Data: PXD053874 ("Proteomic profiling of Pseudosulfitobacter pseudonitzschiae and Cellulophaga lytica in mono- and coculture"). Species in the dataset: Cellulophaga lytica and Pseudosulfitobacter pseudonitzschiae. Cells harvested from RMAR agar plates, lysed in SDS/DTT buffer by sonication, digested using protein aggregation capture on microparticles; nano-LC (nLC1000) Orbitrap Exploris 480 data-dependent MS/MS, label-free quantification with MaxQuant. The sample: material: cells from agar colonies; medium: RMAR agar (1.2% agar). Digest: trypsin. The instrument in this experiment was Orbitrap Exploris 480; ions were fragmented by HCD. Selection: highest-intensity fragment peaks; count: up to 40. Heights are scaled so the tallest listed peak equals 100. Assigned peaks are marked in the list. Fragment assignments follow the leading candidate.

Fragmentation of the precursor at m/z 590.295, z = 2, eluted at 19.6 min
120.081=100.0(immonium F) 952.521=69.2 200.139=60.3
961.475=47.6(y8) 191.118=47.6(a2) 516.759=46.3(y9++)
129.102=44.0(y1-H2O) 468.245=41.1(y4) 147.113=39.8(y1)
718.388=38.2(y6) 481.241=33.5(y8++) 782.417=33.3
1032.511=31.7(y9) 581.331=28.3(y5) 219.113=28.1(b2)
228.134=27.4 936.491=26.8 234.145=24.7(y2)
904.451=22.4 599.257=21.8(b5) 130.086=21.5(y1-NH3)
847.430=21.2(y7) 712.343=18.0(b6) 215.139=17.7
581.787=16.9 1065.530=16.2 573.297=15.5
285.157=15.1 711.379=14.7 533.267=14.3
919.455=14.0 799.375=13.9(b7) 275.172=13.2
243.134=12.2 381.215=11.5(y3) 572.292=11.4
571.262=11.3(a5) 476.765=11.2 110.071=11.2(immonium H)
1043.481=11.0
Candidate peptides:
1. FANEHISFSK (confidence 0.99)
Elemental formula: C54H78N14O16; Explained intensity: 62%; Cleavages seen: 9 of 9; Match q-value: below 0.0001; Protein match: LUD domain-containing protein (Celly_0574, F0RAL6); Location: 87-96; Organism: Cellulophaga lytica; Neutral mass: 1178.575 Da
Likely also present: NIGIAAHIDAGK, charge 2, m/z 590.33; its peaks: 228.134 b2 | 275.172 y3 | 285.157 b3 | 711.379 y7 | 782.417 y8 | 952.521 y10